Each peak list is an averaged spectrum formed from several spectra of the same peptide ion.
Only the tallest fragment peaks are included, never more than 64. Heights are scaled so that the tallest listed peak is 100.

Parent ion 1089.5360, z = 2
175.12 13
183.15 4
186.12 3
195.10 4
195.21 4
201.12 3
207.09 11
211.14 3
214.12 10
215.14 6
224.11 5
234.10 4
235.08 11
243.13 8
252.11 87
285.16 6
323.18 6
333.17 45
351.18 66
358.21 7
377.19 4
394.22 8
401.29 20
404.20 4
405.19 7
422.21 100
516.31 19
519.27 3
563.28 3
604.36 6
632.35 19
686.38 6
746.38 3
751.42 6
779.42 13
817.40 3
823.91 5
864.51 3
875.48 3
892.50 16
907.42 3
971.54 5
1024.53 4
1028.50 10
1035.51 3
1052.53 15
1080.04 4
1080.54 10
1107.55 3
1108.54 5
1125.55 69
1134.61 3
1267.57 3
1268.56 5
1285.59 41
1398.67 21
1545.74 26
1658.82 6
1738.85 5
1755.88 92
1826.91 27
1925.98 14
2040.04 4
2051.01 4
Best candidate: HN(deam)VAPIFIC(cam)PPNADDDLLR (highly likely); alternatively HNVAPIFIC(cam)PPN(deam)ADDDLLR (less likely)
Localization is not certain.
Elemental formula: C96H148N26O30S | Calculated mass: 2177.0575 Da | Backbone bonds with an ion: 13 of 18 | From protein: Tryptophan synthase alpha chain (trpA, P0A877) | Position in protein: 146-164 | Protein's organism: Escherichia coli | Order not fixed by the main ion series: H1-N2, P11-N12, A13-D15
Fragment matches under the best match: 175.12 is y1+, 183.15 is internal-PI-CO, 211.14 is internal-PI, 235.08 is b2-H2O+, 358.21 is internal-PIF, 401.29 is y3+, 405.19 is b4-H2O+, 516.31 is y4+, 563.28 is y10++, 817.40 is y7+, 875.48 is b8-H2O+, 1028.50 is y9+, 1035.51 is b9-H2O+, 1080.54 is parent-H2O++, 1107.55 is y10-H2O+, 1108.54 is y10-NH3+, 1125.55 is y10+, 1267.57 is y11-H2O+, 1268.56 is y11-NH3+, 1285.59 is y11+, 1398.67 is y12+, 1545.74 is y13+, 1658.82 is y14+, 1738.85 is y15-NH3+, 1755.88 is y15+, 1826.91 is y16+, 1925.98 is y17+

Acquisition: The specimen is from Escherichia coli. Fragmentation was done with HCD.